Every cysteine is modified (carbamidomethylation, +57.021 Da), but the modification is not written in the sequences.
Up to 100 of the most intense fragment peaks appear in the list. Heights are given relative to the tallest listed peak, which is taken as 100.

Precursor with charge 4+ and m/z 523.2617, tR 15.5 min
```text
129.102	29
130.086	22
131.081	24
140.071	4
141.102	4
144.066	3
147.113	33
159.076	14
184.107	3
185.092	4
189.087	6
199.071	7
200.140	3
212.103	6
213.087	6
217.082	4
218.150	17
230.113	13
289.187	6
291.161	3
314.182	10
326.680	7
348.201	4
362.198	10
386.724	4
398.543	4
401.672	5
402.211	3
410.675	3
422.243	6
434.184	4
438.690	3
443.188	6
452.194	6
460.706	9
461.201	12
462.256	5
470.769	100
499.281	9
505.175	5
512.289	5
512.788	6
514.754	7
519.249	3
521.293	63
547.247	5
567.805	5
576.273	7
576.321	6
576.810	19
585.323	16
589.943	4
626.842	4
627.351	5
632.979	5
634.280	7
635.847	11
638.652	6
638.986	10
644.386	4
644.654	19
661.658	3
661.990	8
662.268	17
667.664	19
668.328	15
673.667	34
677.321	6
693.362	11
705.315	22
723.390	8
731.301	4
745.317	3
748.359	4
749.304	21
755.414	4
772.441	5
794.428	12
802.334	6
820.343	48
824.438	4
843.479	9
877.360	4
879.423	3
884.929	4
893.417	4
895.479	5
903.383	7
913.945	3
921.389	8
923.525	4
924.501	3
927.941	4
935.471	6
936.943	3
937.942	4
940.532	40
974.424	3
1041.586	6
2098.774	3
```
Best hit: ASSRSSEDTQTPAQRQAAAK
Reliability: firm
Precursor mass error: +1.4 ppm
Cleavages seen: 15 of 19
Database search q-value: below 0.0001
Measured neutral mass: 2089.018 Da
Residues the ladder does not order: S3-R4, R15-A17
Explained peaks:
129.102 y1-18
130.086 y1-17
131.081 a2
147.113 y1
159.076 b2
189.087 internal-SE-28
199.071 internal-SE-18
200.140 y2-18
212.103 internal-TQ-18
217.082 internal-SE
218.150 y2
230.113 internal-TQ
289.187 y3
314.182 y9^3
386.724 y7^2
401.672 b8-18^2
402.211 b4
410.675 b8^2
422.243 y8^2
452.194 b9-18^2
461.201 b9^2
462.256 y9-17^2
470.769 y9^2
512.289 y10-18^2
512.788 y10-18^2+i
521.293 y10^2
576.273 b6
576.321 y11-18^2
576.810 y11-17^2
585.323 y11^2
626.842 y12-18^2
627.351 y6-17
635.847 y12^2
644.386 y6
644.654 y18^3
673.667 y19^3
677.321 a7
693.362 y13^2
705.315 b7
755.414 y7-17
772.441 y7
802.334 b8-18
820.343 b8
843.479 y8
903.383 b9-18
921.389 b9
927.941 b18-18^2
936.943 b18^2
940.532 y9
1041.586 y10

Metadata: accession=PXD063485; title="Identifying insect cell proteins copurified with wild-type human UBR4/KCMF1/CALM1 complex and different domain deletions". The material is from Trichoplusia ni. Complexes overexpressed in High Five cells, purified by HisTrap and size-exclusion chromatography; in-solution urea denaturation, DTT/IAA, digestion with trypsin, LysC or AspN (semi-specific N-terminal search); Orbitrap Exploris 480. Protease for the digest: trypsin. Acquisition details: instrument Orbitrap Exploris 480, fragmentation HCD.